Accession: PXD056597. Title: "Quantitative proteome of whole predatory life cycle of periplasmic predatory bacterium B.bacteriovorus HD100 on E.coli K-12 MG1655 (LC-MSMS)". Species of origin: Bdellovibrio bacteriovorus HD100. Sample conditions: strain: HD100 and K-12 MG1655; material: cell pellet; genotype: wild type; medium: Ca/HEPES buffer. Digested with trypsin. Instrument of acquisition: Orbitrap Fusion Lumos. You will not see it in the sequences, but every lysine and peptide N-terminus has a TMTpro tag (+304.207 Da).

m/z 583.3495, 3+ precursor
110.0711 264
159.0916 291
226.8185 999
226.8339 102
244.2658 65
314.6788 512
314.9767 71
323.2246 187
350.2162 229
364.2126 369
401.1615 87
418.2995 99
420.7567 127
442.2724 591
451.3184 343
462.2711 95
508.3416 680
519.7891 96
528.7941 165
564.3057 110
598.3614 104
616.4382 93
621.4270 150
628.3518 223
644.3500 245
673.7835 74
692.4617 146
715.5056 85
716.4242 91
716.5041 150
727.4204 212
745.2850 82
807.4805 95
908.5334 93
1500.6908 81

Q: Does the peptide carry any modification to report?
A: Nope.

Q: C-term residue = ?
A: That is lysine (K).

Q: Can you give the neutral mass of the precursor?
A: 1747.027 Da, the result of (m/z minus 1.00728) times 3.

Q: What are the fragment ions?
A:
- 110.0711: immonium H
- 159.0916: immonium W
- 314.6788: b2^2
- 364.2126: b3^2
- 420.7567: b4^2
- 442.2724: b1
- 451.3184: y1
- 462.2711: b5-18^2
- 508.3416: y2
- 519.7891: b6-18^2
- 528.7941: b6^2
- 564.3057: b7^2
- 621.4270: y3
- 628.3518: b2
- 692.4617: y4
- 727.4204: b3
- 807.4805: y5
- 908.5334: y6

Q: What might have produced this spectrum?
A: HWVITDALGK (99%)

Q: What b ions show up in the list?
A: b1, b2, b3, b4, b6 and b7.

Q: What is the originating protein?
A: Protein ApaG (apaG, Q6MK56), residues 51 to 60.